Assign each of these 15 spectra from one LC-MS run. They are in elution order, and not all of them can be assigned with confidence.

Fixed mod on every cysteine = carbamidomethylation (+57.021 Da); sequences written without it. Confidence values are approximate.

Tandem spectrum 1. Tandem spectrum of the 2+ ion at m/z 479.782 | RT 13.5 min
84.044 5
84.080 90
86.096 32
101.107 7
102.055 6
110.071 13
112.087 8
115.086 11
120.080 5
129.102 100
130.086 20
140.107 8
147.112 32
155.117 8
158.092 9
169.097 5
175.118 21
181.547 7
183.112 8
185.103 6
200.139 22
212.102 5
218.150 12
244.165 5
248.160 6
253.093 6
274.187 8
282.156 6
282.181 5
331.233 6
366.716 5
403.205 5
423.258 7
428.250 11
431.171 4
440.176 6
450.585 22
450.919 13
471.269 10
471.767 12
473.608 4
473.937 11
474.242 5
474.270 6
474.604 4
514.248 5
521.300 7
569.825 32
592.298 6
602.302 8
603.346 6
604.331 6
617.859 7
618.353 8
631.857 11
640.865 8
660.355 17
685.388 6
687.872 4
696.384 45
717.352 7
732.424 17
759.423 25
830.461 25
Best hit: KAVAEELAK
Conf.: confident, 99%
Other possibilities: none in contention
Chemical formula: C42H75N11O14 | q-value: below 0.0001
Identified fragments: 84.04 = Imm-E-H2O | 84.08 = Imm-K-NH3 | 86.10 = Imm-L/I | 101.11 = a1 | 102.06 = Imm-E | 129.10 = y1-H2O | 130.09 = y1-NH3 | 147.11 = y1 | 183.11 = b2-NH3 | 200.14 = b2 | 218.15 = y2 | 282.18 = b3-NH3 | 331.23 = y3 | 471.27 = parent-NH3^2+ | 660.36 = y6 | 759.42 = y7 | 830.46 = y8

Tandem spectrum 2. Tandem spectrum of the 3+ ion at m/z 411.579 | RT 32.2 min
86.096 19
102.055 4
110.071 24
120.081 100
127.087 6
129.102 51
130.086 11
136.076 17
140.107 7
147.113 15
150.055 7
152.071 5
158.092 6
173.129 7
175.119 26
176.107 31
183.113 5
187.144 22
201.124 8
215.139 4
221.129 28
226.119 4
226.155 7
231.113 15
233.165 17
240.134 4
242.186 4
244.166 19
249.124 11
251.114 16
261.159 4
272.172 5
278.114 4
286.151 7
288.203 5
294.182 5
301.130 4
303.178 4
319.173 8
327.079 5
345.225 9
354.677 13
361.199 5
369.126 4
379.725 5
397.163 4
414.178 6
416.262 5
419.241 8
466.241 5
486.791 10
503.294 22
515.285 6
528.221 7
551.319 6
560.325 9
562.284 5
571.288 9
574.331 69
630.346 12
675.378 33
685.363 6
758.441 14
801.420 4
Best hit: LFTLKEEKPK
Conf.: confident, 99%
Other possibilities: none in contention
Chemical formula: C58H97N13O16 | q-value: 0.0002
Identified fragments: 86.10 = Imm-L/I | 102.06 = Imm-E | 120.08 = Imm-F | 129.10 = y1-H2O | 130.09 = y1-NH3 | 147.11 = y1 | 226.16 = y2-H2O | 233.17 = a2 | 244.17 = y2 | 261.16 = b2 | 379.73 = y6^2+ | 486.79 = y8^2+ | 515.29 = int(KEEK) | 551.32 = y9-H2O^2+ | 560.33 = y9^2+ | 630.35 = y5 | 758.44 = y6
Likely interfering peptide: FTASIQR/2 at m/z 411.73, with 175.12 = y1 | 249.12 = b2 | 303.18 = y2 | 416.26 = y3 | 503.29 = y4 | 574.33 = y5 | 675.38 = y6

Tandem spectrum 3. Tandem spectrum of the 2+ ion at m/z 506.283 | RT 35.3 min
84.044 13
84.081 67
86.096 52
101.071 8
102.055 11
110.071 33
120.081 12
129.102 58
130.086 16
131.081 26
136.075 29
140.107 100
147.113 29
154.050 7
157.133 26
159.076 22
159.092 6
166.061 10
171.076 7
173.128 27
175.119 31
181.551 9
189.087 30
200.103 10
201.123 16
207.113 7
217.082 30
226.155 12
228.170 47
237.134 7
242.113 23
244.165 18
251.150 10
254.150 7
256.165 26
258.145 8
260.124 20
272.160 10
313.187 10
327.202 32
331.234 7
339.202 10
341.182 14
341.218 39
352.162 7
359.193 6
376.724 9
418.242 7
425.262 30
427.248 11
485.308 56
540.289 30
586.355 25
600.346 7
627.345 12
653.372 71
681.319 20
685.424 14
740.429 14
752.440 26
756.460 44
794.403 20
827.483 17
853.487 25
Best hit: SATVIDHLR
Conf.: confident, 99%
Other possibilities: none in contention
Chemical formula: C43H74N14O14 | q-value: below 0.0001
Identified fragments: 86.10 = Imm-L/I | 110.07 = Imm-H | 131.08 = a2 | 159.08 = b2 | 175.12 = y1 | 242.11 = b3-H2O | 254.15 = int(ATV-H2O) | 260.12 = b3 | 272.16 = int(ATV) | 341.18 = b4-H2O | 359.19 = b4 | 376.72 = y6^2+ | 418.24 = y7-H2O^2+ | 425.26 = y3 | 427.25 = y7^2+ | 540.29 = y4 | 653.37 = y5 | 752.44 = y6 | 853.49 = y7

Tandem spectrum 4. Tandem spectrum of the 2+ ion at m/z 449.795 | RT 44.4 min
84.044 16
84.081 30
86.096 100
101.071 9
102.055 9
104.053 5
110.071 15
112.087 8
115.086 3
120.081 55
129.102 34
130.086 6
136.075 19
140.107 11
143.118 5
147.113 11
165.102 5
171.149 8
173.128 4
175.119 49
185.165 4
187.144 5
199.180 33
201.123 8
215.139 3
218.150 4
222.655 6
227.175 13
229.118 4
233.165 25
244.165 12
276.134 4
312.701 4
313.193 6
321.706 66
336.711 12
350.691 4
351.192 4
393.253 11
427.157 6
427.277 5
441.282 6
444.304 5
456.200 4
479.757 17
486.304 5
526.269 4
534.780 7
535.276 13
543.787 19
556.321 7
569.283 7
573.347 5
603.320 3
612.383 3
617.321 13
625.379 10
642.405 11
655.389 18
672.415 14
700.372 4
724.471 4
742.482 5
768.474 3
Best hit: LIVELRR
Conf.: confident, 99%
Other possibilities: none in contention
Chemical formula: C40H75N13O10 | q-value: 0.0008
Identified fragments: 84.04 = Imm-E-H2O | 86.10 = Imm-L/I | 102.06 = Imm-E | 112.09 = Imm-R-NH3 | 175.12 = y1 | 199.18 = a2 | 227.18 = b2 | 336.71 = y5^2+ | 393.25 = y6^2+ | 427.28 = y3-NH3 | 441.28 = parent-NH3^2+ | 444.30 = y3 | 556.32 = y4-NH3 | 573.35 = y4 | 655.39 = y5-NH3 | 672.42 = y5 | 724.47 = b6 | 768.47 = y6-NH3

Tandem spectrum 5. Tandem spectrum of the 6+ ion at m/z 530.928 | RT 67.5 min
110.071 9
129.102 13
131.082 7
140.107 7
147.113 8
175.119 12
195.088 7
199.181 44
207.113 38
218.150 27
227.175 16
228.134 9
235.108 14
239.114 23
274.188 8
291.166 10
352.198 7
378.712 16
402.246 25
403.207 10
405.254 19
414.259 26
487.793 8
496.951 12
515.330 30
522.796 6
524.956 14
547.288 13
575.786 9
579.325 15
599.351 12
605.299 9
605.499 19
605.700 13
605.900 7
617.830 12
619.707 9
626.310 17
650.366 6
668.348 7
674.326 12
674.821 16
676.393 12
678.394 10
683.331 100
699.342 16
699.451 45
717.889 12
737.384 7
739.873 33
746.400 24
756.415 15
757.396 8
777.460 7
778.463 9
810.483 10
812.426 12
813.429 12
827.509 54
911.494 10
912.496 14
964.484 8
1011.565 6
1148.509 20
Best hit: SAAREDDSIRPFKVETSDEEIHDLHQR
Conf.: tentative, 60%
Other possibilities: another sequence or form - tentative, 40%
Identified fragments: 110.07 = Imm-H | 131.08 = a2 | 175.12 = y1 | 403.21 = y6^2+ | 668.35 = y5 | 737.38 = b13^2+

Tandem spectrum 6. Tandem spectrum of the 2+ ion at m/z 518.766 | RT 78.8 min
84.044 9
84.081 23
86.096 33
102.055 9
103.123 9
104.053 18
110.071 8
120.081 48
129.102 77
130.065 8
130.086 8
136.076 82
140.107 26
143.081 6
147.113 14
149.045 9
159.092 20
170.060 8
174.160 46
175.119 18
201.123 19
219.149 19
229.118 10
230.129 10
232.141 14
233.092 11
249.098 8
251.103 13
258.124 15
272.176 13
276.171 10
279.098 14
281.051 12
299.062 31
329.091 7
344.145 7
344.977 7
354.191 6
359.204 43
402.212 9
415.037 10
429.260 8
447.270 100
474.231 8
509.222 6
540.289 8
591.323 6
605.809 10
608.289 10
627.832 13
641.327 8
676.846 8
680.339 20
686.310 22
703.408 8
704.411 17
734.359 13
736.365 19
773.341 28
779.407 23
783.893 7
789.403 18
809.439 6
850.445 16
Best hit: WAVSSVMTR
Conf.: fairly confident, 90%
Other possibilities: none in contention
Chemical formula: C45H73N13O13S | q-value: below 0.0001
Identified fragments: 104.05 = Imm-M | 159.09 = Imm-W | 175.12 = y1 | 230.13 = a2 | 258.12 = b2 | 680.34 = y6 | 779.41 = y7 | 850.45 = y8
Likely interfering peptide: YDLDFKSPDDPSR/3 at m/z 518.91, with 279.10 = b2 | 359.20 = y3 | 474.23 = y4 | 686.31 = y6 | 773.34 = y7

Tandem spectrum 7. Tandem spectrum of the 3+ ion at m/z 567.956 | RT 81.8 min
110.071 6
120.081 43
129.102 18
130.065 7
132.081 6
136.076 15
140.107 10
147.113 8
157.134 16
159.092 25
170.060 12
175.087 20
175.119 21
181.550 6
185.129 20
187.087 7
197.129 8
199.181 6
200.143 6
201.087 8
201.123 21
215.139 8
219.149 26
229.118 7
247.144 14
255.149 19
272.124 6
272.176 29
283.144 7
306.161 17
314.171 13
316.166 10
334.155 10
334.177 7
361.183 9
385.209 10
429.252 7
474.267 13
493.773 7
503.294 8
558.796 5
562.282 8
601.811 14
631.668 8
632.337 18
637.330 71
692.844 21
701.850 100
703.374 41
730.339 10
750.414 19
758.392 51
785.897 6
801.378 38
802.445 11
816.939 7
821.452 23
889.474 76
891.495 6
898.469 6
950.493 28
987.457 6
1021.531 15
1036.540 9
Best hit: WLEASEEERQVGLR
Conf.: confident, 99%
Other possibilities: none in contention
Chemical formula: C73H116N22O25 | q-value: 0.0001
Identified fragments: 159.09 = Imm-W | 175.12 = y1 | 272.18 = a2 | 429.25 = y7^2+ | 493.77 = y8^2+ | 562.28 = parent-NH3^3+ | 601.81 = y10^2+ | 637.33 = y11^2+ | 692.84 = y12-H2O^2+ | 701.85 = y12^2+ | 758.39 = y13^2+
Likely interfering peptide: LAEALYIADR/2 at m/z 567.81, with 185.13 = b2 | 314.17 = b3 | 361.18 = y3 | 385.21 = b4 | 474.27 = y4 | 750.41 = y6 | 821.45 = y7 | 950.49 = y8 | 1021.53 = y9

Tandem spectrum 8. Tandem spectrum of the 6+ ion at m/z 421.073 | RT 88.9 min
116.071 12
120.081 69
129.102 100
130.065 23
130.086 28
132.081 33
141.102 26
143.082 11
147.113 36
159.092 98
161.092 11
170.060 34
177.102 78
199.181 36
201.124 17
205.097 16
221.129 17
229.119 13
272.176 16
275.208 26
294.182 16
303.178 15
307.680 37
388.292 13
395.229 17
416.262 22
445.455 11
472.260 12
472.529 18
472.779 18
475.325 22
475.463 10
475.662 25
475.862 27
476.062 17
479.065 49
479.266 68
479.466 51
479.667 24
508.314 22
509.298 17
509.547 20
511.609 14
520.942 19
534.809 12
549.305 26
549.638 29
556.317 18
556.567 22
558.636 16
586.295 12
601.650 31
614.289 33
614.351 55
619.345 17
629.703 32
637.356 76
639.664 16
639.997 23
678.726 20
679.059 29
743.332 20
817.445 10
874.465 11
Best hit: LWSTFHRPELVRPALENSLKK
Conf.: fairly confident, 90%
Other possibilities: none in contention
Chemical formula: C116H185N33O30 | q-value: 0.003
Identified fragments: 120.08 = Imm-F | 129.10 = y1-H2O | 130.09 = y1-NH3 | 147.11 = y1 | 159.09 = Imm-W | 272.18 = a2 | 275.21 = y2 | 388.29 = y3 | 475.33 = y4 | 629.70 = y16^3+ | 678.73 = y17^3+ | 679.06 = y17^3+ isotope

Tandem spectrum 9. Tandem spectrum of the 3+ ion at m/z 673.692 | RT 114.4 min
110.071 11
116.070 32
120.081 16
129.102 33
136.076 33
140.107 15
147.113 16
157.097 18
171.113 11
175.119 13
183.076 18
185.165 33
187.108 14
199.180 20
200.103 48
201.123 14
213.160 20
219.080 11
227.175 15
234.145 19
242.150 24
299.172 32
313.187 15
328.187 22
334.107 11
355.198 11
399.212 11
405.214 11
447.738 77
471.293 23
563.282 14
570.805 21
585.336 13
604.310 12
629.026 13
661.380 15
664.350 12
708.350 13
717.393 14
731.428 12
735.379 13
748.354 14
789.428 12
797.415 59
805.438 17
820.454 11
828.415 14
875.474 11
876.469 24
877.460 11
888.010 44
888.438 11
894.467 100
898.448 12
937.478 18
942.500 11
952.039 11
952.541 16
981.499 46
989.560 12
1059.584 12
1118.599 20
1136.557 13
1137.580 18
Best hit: IVDLGEEPEKPAPSLVGTAP
Conf.: fairly confident, 90%
Other possibilities: none in contention
Chemical formula: C90H147N21O31 | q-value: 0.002
Identified fragments: 116.07 = y1 | 185.17 = a2 | 187.11 = y2 | 213.16 = b2 | 328.19 = b3 | 604.31 = b11^2+
Likely interfering peptide: AQIAGYLYGVSPPDNPQVK/3 at m/z 673.02, with 147.11 = y1 | 200.10 = b2 | 313.19 = b3 | 471.29 = y4 | 585.34 = y5 | 717.39 = b7 | 797.42 = y7 | 894.47 = y8 | 937.48 = b9 | 981.50 = y9

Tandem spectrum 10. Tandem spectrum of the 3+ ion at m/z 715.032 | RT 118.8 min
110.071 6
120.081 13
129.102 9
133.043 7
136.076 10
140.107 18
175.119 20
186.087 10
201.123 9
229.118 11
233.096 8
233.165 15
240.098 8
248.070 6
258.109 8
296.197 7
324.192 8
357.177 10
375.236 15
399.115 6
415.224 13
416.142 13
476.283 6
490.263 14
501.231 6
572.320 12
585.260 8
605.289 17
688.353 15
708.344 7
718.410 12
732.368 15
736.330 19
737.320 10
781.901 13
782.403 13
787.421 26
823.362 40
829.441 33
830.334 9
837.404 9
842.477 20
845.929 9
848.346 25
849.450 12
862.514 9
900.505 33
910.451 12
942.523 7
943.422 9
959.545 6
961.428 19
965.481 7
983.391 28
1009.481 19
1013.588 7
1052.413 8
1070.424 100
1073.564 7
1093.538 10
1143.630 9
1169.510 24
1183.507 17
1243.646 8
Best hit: (pyro)-QLVEQVEQIQKEQNYQR
Conf.: confident, 99%
Other possibilities: none in contention
Chemical formula: C92H147N27O32 | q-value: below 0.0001
Identified fragments: 136.08 = Imm-Y | 175.12 = y1 | 296.20 = a3 | 324.19 = b3 | 708.34 = y5 | 732.37 = y11^2+ | 781.90 = y12^2+ | 782.40 = b13^2+ | 845.93 = y13^2+ | 910.45 = y14^2+ | 965.48 = y7 | 1093.54 = y8
Likely interfering peptide: MTVDESGQLISCSMDDTVR/3 at m/z 715.31, with 233.10 = b2 | 375.24 = y3 | 490.26 = y4 | 605.29 = y5 | 736.33 = y6 | 823.36 = y7 | 848.35 = b8 | 961.43 = b9 | 983.39 = y8 | 1070.42 = y9 | 1183.51 = y10

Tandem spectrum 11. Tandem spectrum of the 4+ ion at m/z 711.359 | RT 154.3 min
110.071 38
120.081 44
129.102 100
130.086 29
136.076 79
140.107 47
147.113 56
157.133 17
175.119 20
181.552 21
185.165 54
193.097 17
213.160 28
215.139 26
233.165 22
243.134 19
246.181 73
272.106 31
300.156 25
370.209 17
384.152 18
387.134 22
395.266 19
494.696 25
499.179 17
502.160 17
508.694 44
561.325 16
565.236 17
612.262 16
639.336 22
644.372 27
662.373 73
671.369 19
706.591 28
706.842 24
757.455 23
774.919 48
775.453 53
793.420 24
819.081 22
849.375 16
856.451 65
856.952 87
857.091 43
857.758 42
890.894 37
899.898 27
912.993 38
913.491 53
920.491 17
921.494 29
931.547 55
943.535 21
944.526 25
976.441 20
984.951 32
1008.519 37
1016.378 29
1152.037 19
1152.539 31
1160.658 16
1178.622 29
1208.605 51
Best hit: MSTGPDIHHFIMGSEGTLGVITEATIK
Conf.: fairly confident, 90%
Other possibilities: none in contention
Chemical formula: C124H200N32O40S2 | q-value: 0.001
Identified fragments: 110.07 = Imm-H | 120.08 = Imm-F | 129.10 = y1-H2O | 130.09 = y1-NH3 | 147.11 = y1 | 561.33 = y5 | 662.37 = y6 | 775.45 = y7 | 849.38 = b16^2+ | 890.89 = b17-H2O^2+ | 899.90 = b17^2+ | 931.55 = y9 | 984.95 = b19^2+

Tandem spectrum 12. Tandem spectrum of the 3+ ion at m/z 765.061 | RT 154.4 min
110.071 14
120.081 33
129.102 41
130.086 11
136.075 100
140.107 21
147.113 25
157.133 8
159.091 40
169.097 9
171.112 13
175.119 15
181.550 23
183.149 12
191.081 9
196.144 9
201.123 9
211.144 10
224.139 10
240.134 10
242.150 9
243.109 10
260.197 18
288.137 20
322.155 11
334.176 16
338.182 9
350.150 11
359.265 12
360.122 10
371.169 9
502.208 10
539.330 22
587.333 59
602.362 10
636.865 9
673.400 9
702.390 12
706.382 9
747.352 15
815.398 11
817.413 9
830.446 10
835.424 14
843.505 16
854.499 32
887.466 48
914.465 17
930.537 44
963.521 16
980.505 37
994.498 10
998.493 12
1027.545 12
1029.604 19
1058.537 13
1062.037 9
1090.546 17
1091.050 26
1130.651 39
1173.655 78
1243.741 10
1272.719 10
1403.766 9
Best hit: LGYWNQQMVPIKEMTDVLK
Conf.: confident, 99%
Other possibilities: none in contention
Chemical formula: C104H165N25O29S2 | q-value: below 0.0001
Identified fragments: 129.10 = y1-H2O | 130.09 = y1-NH3 | 136.08 = Imm-Y | 147.11 = y1 | 159.09 = Imm-W | 171.11 = b2 | 183.15 = int(PI-CO) | 211.14 = int(PI) | 243.11 = int(NQ) | 260.20 = y2 | 322.16 = int(YW-CO) | 334.18 = b3 | 350.15 = int(YW) | 359.27 = y3 | 371.17 = int(NQQ) | 502.21 = int(NQQM) | 587.33 = y10^2+ | 636.87 = y11^2+ | 702.39 = y12^2+ | 706.38 = y6 | 817.41 = y7-H2O | 830.45 = y14^2+ | 835.42 = y7 | 887.47 = y15^2+ | 963.52 = y8 | 980.51 = y16^2+ | 1062.04 = y17^2+ | 1090.55 = y18^2+ | 1091.05 = y18^2+ isotope | 1173.66 = y10 | 1272.72 = y11 | 1403.77 = y12
Likely interfering peptide: MGVITVSGLAGLVSAR/2 at m/z 765.94, with 175.12 = y1 | 288.14 = b3 | 602.36 = y6 | 673.40 = y7 | 843.51 = y9 | 930.54 = y10 | 1029.60 = y11 | 1130.65 = y12 | 1243.74 = y13

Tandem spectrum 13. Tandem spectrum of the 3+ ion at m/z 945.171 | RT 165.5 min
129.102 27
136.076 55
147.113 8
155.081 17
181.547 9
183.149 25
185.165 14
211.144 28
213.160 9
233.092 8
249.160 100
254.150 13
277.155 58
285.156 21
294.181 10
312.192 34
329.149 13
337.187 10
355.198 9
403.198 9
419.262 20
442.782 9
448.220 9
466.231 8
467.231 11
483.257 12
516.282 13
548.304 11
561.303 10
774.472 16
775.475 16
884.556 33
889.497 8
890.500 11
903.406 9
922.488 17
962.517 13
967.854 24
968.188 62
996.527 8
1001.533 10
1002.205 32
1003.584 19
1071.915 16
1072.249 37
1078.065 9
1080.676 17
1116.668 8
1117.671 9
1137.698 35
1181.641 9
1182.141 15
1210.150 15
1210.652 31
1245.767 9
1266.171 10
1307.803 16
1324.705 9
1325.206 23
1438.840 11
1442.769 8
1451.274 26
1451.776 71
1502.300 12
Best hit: IVGYFVSGCDPSIMGIGPVPAISGALKK
Conf.: fairly confident, 90%
Other possibilities: none in contention
Chemical formula: C129H209N31O36S2 | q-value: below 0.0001
Identified fragments: 129.10 = y1-H2O | 136.08 = Imm-Y | 147.11 = y1 | 185.17 = a2 | 213.16 = b2 | 442.78 = y9^2+ | 884.56 = y9 | 1078.07 = y22^2+ | 1080.68 = y11 | 1137.70 = y12 | 1307.80 = y14 | 1438.84 = y15

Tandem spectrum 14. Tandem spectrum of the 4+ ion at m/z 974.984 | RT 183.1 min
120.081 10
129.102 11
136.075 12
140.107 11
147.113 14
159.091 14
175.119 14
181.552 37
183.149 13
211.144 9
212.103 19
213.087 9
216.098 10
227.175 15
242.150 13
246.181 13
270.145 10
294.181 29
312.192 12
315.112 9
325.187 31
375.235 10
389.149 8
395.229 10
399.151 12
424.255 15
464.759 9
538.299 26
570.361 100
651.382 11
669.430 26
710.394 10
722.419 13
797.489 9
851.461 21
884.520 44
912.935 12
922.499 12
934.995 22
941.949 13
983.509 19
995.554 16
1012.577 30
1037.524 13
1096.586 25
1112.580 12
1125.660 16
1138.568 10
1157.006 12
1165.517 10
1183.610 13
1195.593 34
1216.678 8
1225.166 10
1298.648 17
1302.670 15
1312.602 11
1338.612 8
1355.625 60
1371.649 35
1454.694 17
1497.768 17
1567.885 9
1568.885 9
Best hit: QTRPVQSWLCDPDAMEQGETPLTMLQSQVPNIVK
Conf.: fairly confident, 90%
Other possibilities: none in contention
Chemical formula: C167H270N46O55S3 | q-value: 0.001
Identified fragments: 129.10 = y1-H2O | 147.11 = y1 | 159.09 = Imm-W | 212.10 = b2-H2O | 213.09 = b2-NH3 | 246.18 = y2 | 294.18 = int(TPL-H2O) | 312.19 = int(TPL) | 325.19 = int(PVQ) | 389.15 = int(LCD) | 399.15 = int(DPDA) | 424.26 = int(VPNI) | 570.36 = y5 | 669.43 = y6 | 710.39 = b6 | 797.49 = y7 | 884.52 = y8 | 983.51 = b8 | 995.55 = y9-NH3 | 1012.58 = y9 | 1096.59 = b9 | 1125.66 = y10 | 1157.01 = b20-NH3^2+ | 1165.52 = b20^2+ | 1312.60 = b23-NH3^2+ | 1371.65 = b11 | 1567.89 = y14 | 1568.89 = y14 isotope

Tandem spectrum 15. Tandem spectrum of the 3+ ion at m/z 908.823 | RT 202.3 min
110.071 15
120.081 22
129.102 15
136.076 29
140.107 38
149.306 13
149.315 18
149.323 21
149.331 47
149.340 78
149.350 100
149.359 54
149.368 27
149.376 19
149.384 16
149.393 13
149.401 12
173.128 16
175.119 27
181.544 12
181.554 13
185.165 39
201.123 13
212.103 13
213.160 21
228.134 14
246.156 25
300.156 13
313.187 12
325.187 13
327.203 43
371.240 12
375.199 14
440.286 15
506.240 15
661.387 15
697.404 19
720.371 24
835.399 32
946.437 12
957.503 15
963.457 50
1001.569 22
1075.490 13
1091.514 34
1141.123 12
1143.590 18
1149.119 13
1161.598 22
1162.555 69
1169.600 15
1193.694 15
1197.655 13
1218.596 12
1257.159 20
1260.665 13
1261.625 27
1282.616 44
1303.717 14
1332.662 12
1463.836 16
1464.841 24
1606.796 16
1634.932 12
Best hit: LVNLYGLLHGLQAAVAQQDTLMEAR
Conf.: confident, 99%
Other possibilities: none in contention
Chemical formula: C120H198N34O36S | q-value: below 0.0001
Identified fragments: 110.07 = Imm-H | 136.08 = Imm-Y | 175.12 = y1 | 185.17 = a2 | 213.16 = b2 | 246.16 = y2 | 313.19 = int(LQA) | 327.20 = b3 | 375.20 = y3 | 440.29 = b4 | 506.24 = y4 | 661.39 = b12^2+ | 720.37 = y6 | 835.40 = y7 | 946.44 = y8-NH3 | 963.46 = y8 | 1091.51 = y9 | 1162.56 = y10 | 1193.69 = b11 | 1261.63 = y11 | 1332.66 = y12 | 1463.84 = b14 | 1464.84 = b14 isotope

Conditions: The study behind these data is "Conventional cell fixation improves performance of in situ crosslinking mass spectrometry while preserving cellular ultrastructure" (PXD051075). The study covers Escherichia coli and Homo sapiens. Protease used: trypsin. Run on Orbitrap Eclipse, fragmented with HCD.